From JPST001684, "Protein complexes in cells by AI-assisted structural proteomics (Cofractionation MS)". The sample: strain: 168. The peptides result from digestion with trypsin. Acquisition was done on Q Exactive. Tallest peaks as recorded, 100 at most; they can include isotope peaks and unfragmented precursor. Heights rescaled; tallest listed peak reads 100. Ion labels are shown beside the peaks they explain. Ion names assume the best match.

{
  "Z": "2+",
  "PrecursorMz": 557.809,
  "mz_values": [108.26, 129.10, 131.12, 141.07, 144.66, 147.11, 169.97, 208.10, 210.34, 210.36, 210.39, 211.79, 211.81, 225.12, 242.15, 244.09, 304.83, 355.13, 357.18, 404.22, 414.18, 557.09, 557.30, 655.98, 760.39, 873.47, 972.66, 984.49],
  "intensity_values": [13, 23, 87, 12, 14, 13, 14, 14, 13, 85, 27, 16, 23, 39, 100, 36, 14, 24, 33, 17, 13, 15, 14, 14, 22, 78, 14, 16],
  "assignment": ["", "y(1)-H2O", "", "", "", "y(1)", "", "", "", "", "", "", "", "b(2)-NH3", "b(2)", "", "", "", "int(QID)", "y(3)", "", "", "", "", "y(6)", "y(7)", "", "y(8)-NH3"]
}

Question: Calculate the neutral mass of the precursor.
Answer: The value is 1113.603 Da, the product of (m/z − 1.00728) and 2.

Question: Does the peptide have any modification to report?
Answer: No modification to report.

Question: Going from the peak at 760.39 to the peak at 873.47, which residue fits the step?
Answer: That is a gap of 113.08, so it matches leucine or isoleucine (L/I) (residue mass 113.08).

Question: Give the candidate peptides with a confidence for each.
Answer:
1) LQIDQIQEK: 98%

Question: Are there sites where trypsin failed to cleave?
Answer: No missed sites.

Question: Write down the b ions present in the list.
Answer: b2.

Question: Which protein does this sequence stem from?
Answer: Putative efflux system component YknX (yknX, O31710), residues 115 to 123.